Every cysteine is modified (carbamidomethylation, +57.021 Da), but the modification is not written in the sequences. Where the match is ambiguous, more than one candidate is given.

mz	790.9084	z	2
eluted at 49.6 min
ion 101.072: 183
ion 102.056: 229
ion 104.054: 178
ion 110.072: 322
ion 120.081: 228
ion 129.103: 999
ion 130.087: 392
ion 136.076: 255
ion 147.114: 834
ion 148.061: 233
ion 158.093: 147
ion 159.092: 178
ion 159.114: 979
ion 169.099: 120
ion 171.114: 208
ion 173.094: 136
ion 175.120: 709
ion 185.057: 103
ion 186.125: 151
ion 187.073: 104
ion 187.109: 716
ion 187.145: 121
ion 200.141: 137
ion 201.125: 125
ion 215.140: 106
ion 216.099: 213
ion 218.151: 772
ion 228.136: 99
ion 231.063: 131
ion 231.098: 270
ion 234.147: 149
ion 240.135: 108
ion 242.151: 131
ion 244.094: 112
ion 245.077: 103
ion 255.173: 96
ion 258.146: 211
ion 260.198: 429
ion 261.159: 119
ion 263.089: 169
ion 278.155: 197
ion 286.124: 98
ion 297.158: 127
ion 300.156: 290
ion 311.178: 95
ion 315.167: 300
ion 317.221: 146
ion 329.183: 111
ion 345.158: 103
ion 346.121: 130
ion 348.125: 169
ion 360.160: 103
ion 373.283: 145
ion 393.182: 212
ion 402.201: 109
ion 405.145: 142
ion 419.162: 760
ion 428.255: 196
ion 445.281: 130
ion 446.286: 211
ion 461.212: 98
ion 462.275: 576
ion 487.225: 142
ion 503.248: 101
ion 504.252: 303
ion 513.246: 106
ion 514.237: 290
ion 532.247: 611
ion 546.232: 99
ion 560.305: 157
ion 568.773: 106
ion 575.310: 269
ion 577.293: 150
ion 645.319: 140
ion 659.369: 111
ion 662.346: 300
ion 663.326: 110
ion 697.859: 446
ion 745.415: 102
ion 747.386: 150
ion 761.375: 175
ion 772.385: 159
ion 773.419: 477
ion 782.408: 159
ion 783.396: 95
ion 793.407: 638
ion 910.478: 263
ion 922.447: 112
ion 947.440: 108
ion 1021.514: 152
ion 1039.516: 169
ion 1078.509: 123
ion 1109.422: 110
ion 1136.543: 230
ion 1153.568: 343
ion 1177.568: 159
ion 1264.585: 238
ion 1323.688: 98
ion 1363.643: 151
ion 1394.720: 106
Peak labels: Imm-Q = 101.072, Imm-E = 102.056, Imm-H = 110.072, y1-H2O = 129.103, y1-NH3 = 130.087, y1 = 147.114, a2 = 159.114, b2-H2O = 169.099, b2 = 187.109, y2-H2O = 200.141, y2-NH3 = 201.125, y2 = 218.151, internal VAG = 228.136, b3-H2O = 240.135, internal AGL = 242.151, b3 = 258.146, b4-H2O = 297.158, b4 = 315.167, y3 = 317.221, b5 = 428.255, y4 = 445.281, y5 = 560.305, b11++ = 568.773, y10++ = 577.293, y6 = 659.369, y12++ = 662.346, y13++ = 697.859, y14++ = 747.386, y7 = 773.419, precursor-NH3++ = 782.408, y8 = 910.478, b9 = 922.447, b10 = 1021.514, y9 = 1039.516, b11 = 1136.543, y10 = 1153.568, b12 = 1264.585, y12 = 1323.688, b13 = 1363.643, y13 = 1394.720
Candidates: {"SVAGLNEHNVDQVAK": "99%"}
PTMs: none
Molecular formula: C66H109N21O24
Precursor mass error: +4.3 ppm
Backbone bonds with an ion: 14 of 14
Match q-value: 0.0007
Source protein: Aspartate aminotransferase (AAT21, Q59N40)
Position in protein: 388-402
Protein's organism: Candida albicans
Observed mass: 1579.802 Da

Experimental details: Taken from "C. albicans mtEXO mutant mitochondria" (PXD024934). Species: Candida albicans. Sample details: material: isolated mitochondria; extract: FASP trypsin digest. Enzyme: trypsin. The instrument in this experiment was LTQ Orbitrap Elite; ions were fragmented by HCD.